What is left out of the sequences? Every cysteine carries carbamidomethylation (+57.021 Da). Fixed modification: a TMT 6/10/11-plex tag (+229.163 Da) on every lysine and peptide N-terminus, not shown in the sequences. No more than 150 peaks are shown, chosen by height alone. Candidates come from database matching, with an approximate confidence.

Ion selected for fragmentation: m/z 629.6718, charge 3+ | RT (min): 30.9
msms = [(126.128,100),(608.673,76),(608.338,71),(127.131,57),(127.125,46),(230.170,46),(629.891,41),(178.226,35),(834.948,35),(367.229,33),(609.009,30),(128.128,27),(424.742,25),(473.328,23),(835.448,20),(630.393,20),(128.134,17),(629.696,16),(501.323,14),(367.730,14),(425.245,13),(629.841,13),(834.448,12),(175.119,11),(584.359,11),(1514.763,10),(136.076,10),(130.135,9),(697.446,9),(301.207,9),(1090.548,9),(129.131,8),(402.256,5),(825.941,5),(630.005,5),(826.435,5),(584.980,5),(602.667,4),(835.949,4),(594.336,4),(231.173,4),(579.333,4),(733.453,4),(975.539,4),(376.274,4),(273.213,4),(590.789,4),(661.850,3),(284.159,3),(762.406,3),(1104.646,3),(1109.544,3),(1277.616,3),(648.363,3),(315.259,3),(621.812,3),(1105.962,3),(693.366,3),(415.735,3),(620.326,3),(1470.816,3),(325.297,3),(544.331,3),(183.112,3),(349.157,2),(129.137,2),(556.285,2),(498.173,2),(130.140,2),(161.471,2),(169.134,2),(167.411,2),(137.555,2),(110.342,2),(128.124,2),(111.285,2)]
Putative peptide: ATVM(ox)LYDDSNKR (confidence 99%)
Modified residues: oxidation on M4; Formula: C75[13C]8H137N19[15N]2O26S; Monoisotopic mass: 1885.9973 Da; Mass error: -2.0 ppm; Observed mass: 1885.994 Da; Order not shown by the fragments: L5-D7, S9-K11
Assignments: reporter ion = 126.128; reporter ion = 127.125; reporter ion = 127.131; reporter ion = 128.124; reporter ion = 128.128; reporter ion = 128.134; reporter ion = 129.131; reporter ion = 129.137; reporter ion = 130.135; reporter ion = 130.140; imm. Y = 136.076; y1 = 175.119; whole tag = 230.170; whole tag isotope = 231.173; a1 = 273.213; b1 = 301.207; y4 2+ = 367.229; y4 2+ isotope = 367.730; b2 = 402.256; y5-H2O 2+ = 415.735; y5 2+ = 424.742; y5 2+ isotope = 425.245; a3 = 473.328; b3 = 501.323; b4-CH4SO = 584.359; precursor-CH4SO 3+ = 608.338; precursor-CH4SO 3+ isotope = 608.673; precursor-CH4SO 3+ 2nd isotope = 609.009; y8 2+ = 620.326; b4 = 648.363; b5-CH4SO = 697.446; y4 = 733.453; b7-CH4SO = 975.539; y7-NH3 = 1109.544

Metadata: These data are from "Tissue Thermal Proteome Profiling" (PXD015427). Taxonomy: Rattus norvegicus. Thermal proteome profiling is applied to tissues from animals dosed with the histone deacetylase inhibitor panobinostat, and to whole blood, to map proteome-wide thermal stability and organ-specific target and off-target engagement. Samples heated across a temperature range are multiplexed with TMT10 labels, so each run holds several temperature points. Proteins were subjected to digestion with trypsin. Acquisition: HCD on Q Exactive.